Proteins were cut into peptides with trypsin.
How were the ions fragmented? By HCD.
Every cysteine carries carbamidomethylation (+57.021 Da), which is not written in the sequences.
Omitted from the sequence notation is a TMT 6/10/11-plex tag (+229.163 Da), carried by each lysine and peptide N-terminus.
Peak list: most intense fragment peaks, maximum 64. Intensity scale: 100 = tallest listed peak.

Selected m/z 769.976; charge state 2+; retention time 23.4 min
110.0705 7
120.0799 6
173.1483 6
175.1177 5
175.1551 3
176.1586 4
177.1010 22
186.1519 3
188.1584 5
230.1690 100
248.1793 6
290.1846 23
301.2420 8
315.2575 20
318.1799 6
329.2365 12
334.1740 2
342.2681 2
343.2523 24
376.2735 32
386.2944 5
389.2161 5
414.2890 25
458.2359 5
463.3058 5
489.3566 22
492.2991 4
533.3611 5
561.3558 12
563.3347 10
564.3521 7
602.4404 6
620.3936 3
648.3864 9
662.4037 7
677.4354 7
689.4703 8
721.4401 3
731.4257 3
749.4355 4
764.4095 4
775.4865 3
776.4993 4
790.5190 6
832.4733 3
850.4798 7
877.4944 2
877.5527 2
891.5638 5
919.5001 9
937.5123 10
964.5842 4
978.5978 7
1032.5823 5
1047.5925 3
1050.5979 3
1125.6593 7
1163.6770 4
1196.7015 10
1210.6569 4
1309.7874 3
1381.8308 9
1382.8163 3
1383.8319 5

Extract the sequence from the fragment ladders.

The precursor m/z of 769.976 at charge 2+ translates to a neutral mass of 1537.937 Da.

y series, C-terminal end first, starting from the mass of water plus a proton (19.018):
y1 376.2735: +357.2557 = K(+229.16)
y2 489.3566: +113.0831 = L/I
y3 602.4404: +113.0838 = L/I
y4 689.4703: +87.0299 = S
y5 790.5190: +101.0487 = T
y6 891.5638: +101.0448 = T
y7 978.5978: +87.0340 = S
y8 1125.6593: +147.0615 = F
y9 1196.7015: +71.0422 = A
From the last y ion up to MH+: 342.24 = L/I with the terminal +229.16

b series, N-terminal residue first, counted from a proton (1.007):
b1 343.2523: +342.2450 = L/I with the terminal +229.16
b2 414.2890: +71.0367 = A
b3 561.3558: +147.0668 = F
b4 648.3864: +87.0306 = S
b5 749.4355: +101.0491 = T
b6 850.4798: +101.0443 = T
b7 937.5123: +87.0325 = S
b8 1050.5979: +113.0856 = L/I
b9 1163.6770: +113.0791 = L/I
Last b ion to whole peptide (MH+, less water): 357.26 = K(+229.16)

The peptide comes out as IAFSTTSLLK, calculated mass 1537.949 Da. These steps cannot tell L from I.

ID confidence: very high, 99%
Fragment ions:
| m/z | ion |
|---|---|
| 120.08 | imm. F |
| 230.17 | intact tag |
| 315.26 | a_1 |
| 343.25 | b_1 |
| 376.27 | y_1 |
| 386.29 | a_2 |
| 414.29 | b_2 |
| 489.36 | y_2 |
| 533.36 | a_3 |
| 561.36 | b_3 |
| 563.33 | y_8++ |
| 602.44 | y_3 |
| 620.39 | a_4 |
| 648.39 | b_4 |
| 689.47 | y_4 |
| 721.44 | a_5 |
| 731.43 | b_5-H2O |
| 749.44 | b_5 |
| 790.52 | y_5 |
| 832.47 | b_6-H2O |
| 850.48 | b_6 |
| 891.56 | y_6 |
| 919.50 | b_7-H2O |
| 937.51 | b_7 |
| 978.60 | y_7 |
| 1032.58 | b_8-H2O |
| 1050.60 | b_8 |
| 1125.66 | y_8 |
| 1163.68 | b_9 |
| 1196.70 | y_9 |